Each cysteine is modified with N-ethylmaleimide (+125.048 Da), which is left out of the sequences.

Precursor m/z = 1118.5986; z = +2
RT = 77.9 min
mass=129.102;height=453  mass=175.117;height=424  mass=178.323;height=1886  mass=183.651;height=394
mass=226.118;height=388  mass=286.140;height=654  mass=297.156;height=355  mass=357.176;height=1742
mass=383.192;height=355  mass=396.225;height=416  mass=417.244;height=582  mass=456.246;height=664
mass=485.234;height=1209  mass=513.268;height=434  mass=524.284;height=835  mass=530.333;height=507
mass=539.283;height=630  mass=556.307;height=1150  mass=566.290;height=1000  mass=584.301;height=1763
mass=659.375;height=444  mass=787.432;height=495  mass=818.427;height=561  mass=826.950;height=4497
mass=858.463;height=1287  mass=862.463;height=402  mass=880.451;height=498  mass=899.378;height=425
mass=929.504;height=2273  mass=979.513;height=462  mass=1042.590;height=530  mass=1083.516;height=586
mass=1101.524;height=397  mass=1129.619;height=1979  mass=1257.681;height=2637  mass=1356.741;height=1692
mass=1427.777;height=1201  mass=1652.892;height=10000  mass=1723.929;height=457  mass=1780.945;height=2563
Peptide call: GVEAVGAPQAVQSIAAQEILER
Match probability: 0.99
Close rivals: n/a
Mods: none | Monoisotopic mass: 2235.1859 Da | Precursor error: -1.5 ppm | Explained intensity: 88% | Cleavages seen: 17 of 21 | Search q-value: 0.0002 | Stretches of unproven order: G1-E3, P8-Q9, L20-E21
Ions assigned:
y1 +R	175.117
y3 +LE	417.244
y4 +I	530.333
y5 +E	659.375
y6 +Q	787.432
y7 +A	858.463
y8 +A	929.504
y9 +I	1042.590
y10 +S	1129.619
y11 +Q	1257.681
y12 +V	1356.741
y13 +A	1427.777
y15 +PQ	1652.892
y15^2	826.950
y16 +A	1723.929
y16^2	862.463
y17 +G	1780.945
b3 +GVE	286.140
b4 +A	357.176
b5 +V	456.246
b6 +G	513.268
b7 +A	584.301
b10 +PQA	880.451
b11 +V	979.513
y15-NH3^2	818.427
b7-H2O	566.290
a2	129.102
a7	556.307
internal PQ	226.118
internal APQ	297.156
internal PQAV	396.225
internal PQAVQ	524.284

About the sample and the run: The study's record names Yarrowia lipolytica and Rhodotorula toruloides. Experimental condition: strain: IFO0880; material: cells; method: label-free data-dependent acquisition, Orbitrap Fusion Lumos. Digestion protease: trypsin. How were the ions fragmented? By HCD.